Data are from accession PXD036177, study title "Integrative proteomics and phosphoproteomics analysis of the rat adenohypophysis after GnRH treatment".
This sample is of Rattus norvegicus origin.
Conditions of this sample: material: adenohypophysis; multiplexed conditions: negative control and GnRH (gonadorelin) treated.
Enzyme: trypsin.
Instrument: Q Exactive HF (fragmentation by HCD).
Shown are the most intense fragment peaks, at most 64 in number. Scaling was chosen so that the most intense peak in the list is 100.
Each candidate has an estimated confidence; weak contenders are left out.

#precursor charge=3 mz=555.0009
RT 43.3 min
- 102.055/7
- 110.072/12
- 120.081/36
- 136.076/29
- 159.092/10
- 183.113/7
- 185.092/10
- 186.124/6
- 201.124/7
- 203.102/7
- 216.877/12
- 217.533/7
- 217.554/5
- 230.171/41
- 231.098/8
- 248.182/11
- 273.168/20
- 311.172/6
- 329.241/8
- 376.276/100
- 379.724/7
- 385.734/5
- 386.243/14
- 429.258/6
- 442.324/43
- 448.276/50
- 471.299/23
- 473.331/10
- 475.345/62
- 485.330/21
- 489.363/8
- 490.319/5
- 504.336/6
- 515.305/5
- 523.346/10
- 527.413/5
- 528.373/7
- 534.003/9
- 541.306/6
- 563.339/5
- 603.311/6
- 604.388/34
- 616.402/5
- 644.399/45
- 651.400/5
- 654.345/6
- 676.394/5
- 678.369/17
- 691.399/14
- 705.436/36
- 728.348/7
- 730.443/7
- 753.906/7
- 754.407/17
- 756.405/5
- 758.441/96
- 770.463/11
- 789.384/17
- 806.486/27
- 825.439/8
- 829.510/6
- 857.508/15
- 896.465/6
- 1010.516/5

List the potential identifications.
[TMT6plex]-FAPVNVTTEVK[TMT6plex] (prob. 99%)

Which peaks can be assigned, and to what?
imm(E) = 102.055, imm(F) = 120.081, int(VT-H2O) = 183.113, int(TT-H2O) = 185.092, int(VT) = 201.124, int(TT) = 203.102, cleaved tag = 230.171, int(TE) = 231.098, int(PVN) = 311.172, y1 = 376.276, b2 = 448.276, y2 = 475.345, y3 = 604.388, a4 = 616.402, b4 = 644.399, y4 = 705.436, a5 = 730.443, b5 = 758.441, y5 = 806.486, a6 = 829.510, b6 = 857.508

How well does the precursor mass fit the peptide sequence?
The calculated m/z equals 554.9992; accordingly, the error equals +3.0 ppm.

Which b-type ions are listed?
b2, b4, b5 and b6.

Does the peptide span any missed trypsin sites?
No missed cleavages.